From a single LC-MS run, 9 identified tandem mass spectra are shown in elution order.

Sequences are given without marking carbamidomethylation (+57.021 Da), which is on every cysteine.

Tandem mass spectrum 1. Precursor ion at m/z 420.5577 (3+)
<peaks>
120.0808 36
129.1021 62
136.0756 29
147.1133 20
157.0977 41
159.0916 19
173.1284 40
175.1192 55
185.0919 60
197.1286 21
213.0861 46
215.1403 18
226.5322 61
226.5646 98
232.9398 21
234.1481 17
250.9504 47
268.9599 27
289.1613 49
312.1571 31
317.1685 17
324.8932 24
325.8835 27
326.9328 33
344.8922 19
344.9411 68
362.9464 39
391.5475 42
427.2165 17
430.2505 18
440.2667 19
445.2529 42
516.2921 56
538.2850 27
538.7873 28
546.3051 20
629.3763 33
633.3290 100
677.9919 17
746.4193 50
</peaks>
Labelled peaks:
* 157.0977 = a2
* 175.1192 = y1
* 185.0919 = b2
* 289.1613 = y2
* 317.1685 = y5(2+)
* 391.5475 = y10(3+)
* 427.2165 = internal PDTL
* 430.2505 = y7(2+)
* 538.2850 = y9(2+)
* 538.7873 = y9(2+) iso1
* 546.3051 = y4
* 633.3290 = y5
* 746.4193 = y6
Putative peptide: SPDTLLSKENR
Assignment confidence: high, 99%
Mods: none; Explained intensity: 35%; Neutral mass: 1258.651 Da

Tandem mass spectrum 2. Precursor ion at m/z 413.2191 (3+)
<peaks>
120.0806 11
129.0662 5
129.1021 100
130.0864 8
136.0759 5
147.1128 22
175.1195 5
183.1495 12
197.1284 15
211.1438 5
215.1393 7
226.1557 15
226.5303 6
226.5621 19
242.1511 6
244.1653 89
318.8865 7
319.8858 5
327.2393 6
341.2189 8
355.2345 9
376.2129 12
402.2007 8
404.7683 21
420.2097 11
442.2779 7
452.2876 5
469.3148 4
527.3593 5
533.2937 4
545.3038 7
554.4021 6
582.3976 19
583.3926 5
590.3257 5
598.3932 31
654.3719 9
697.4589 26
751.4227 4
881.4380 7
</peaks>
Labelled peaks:
* 120.0806 = imm(F)
* 129.1021 = y1-18
* 130.0864 = y1-17
* 147.1128 = y1
* 402.2007 = y4-18
* 420.2097 = y4
* 533.2937 = y5
* 881.4380 = y8
Putative peptide: LDKSNFIEGSK
Assignment confidence: fairly high, 90%
Mods: none; Explained intensity: 30%; Neutral mass: 1236.635 Da

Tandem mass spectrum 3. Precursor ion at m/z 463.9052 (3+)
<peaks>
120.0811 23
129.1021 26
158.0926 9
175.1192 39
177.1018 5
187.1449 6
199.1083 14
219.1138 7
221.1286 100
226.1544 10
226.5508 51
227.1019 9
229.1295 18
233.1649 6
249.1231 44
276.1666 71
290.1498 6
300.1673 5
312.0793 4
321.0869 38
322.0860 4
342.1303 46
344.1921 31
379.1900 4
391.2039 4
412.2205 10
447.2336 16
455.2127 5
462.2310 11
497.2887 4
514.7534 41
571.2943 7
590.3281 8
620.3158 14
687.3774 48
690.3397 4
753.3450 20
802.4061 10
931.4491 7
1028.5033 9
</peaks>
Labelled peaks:
* 120.0811 = imm(F)
* 158.0926 = y1-17
* 175.1192 = y1
* 199.1083 = internal PE-28
* 221.1286 = a2
* 226.1544 = internal PK
* 227.1019 = internal PE
* 249.1231 = b2
* 276.1666 = y2
* 342.1303 = internal PED
* 344.1921 = y6(2+)
* 412.2205 = internal DPKA
* 455.2127 = internal IPED
* 462.2310 = y4
* 514.7534 = y9(2+)
* 571.2943 = y10(2+)
* 590.3281 = y5
* 687.3774 = y6
* 802.4061 = y7
* 931.4491 = y8
* 1028.5033 = y9
Putative peptide: TFIPEDPKADTR
Assignment confidence: high, 99%
Mods: none; Explained intensity: 69%; Neutral mass: 1388.694 Da

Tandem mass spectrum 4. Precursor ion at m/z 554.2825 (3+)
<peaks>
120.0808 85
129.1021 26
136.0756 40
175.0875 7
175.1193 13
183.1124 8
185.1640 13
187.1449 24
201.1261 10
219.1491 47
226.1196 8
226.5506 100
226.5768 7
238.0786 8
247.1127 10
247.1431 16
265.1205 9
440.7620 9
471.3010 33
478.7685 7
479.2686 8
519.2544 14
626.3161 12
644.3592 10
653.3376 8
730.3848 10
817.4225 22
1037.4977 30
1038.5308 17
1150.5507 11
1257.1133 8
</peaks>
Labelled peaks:
* 120.0808 = imm(F)
* 136.0756 = imm(Y)
* 175.1193 = y1
* 219.1491 = a2
* 247.1431 = b2
* 265.1205 = internal YT
* 471.3010 = y4
* 519.2544 = y10(2+)
* 626.3161 = y12(2+)
* 730.3848 = y7
* 817.4225 = y8
* 1037.4977 = y10
Putative peptide: FVYTIGYSSGDPAKR
Assignment confidence: high, 99%
Mods: none; Explained intensity: 53%; Neutral mass: 1659.826 Da

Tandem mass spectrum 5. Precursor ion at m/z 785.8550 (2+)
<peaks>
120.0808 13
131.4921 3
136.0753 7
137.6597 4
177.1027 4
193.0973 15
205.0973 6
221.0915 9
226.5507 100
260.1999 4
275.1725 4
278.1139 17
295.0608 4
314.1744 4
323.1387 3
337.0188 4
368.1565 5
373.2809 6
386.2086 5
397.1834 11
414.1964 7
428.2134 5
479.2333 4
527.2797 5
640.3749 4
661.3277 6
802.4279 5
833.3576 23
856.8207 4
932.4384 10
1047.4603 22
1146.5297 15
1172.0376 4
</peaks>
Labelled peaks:
* 120.0808 = imm(F)
* 136.0753 = imm(Y)
* 177.1027 = internal GF-28
* 193.0973 = a2
* 205.0973 = internal GF
* 221.0915 = b2
* 275.1725 = y2
* 278.1139 = b3
* 314.1744 = internal VDV
* 386.2086 = y3-17
* 661.3277 = y5
* 833.3576 = y7
* 932.4384 = y8
* 1047.4603 = y9
* 1146.5297 = y10
Putative peptide: GYGFVDVGDEEQQK
Assignment confidence: high, 99%
Mods: none; Explained intensity: 47%; Neutral mass: 1569.695 Da

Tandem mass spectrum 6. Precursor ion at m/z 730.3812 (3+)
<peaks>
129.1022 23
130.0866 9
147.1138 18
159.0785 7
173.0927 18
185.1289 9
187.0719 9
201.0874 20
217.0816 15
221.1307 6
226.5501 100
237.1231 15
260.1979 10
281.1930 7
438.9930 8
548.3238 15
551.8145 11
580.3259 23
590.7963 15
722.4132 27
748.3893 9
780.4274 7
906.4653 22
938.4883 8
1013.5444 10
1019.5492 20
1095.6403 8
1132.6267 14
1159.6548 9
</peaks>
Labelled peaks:
* 173.0927 = a2
* 201.0874 = b2
* 722.4132 = y14(2+)
* 748.3893 = y7
* 906.4653 = y9
* 938.4883 = y18(2+)
* 1019.5492 = y10
* 1132.6267 = y11
Putative peptide: EAISESEPTLLLSASADKTAR
Assignment confidence: fairly high, 90%
Mods: none; Explained intensity: 29%; Neutral mass: 2188.122 Da

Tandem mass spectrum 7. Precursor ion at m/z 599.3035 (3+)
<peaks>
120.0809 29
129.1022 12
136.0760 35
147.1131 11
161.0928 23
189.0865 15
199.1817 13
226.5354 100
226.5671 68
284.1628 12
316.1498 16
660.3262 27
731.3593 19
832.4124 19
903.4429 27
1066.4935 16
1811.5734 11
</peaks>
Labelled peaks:
* 136.0760 = imm(Y)
* 161.0928 = a2
* 189.0865 = b2
* 284.1628 = b3-18
* 316.1498 = internal LSD
* 660.3262 = y6
* 731.3593 = y7
* 832.4124 = y8
* 903.4429 = y9
* 1066.4935 = y10
Putative peptide: TSLLSDIYATAGYAHGR
Assignment confidence: fairly high, 90%
Mods: none; Explained intensity: 46%; Neutral mass: 1794.889 Da

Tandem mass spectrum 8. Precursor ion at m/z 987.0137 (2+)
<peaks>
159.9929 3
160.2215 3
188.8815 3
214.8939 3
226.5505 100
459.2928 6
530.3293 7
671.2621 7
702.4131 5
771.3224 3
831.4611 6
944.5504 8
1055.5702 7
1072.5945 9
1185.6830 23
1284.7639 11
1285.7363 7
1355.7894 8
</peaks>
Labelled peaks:
* 459.2928 = y5
* 530.3293 = y6
* 671.2621 = b7-18
* 702.4131 = y8
* 771.3224 = b8-17
* 831.4611 = y9
* 944.5504 = y10
* 1055.5702 = y11-17
* 1072.5945 = y11
* 1185.6830 = y12
* 1284.7639 = y13
* 1355.7894 = y14
Putative peptide: TTDDGQAVIQLETAAGAAIK
Assignment confidence: fairly high, 90%
Mods: none; Explained intensity: 46%; Neutral mass: 1972.013 Da

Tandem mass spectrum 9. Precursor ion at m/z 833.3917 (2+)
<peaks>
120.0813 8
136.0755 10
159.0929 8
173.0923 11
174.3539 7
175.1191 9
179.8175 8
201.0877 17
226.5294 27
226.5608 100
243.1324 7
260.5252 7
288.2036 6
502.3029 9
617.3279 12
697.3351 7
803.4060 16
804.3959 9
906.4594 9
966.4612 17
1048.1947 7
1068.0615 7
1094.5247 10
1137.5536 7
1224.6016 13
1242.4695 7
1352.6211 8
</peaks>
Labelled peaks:
* 136.0755 = imm(Y)
* 159.0929 = imm(W)
* 173.0923 = a2
* 175.1191 = y1
* 201.0877 = b2
* 502.3029 = y4
* 617.3279 = y5
* 803.4060 = y6
* 966.4612 = y7
* 1094.5247 = y8
* 1352.6211 = y10
Putative peptide: EALEEQYWDVLDR
Assignment confidence: high, 99%
Mods: none; Explained intensity: 35%; Neutral mass: 1664.769 Da

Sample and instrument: Biological source: Fomitopsis pinicola. The protein sample was treated with trypsin for digestion. MS/MS acquired on Orbitrap Exploris 480.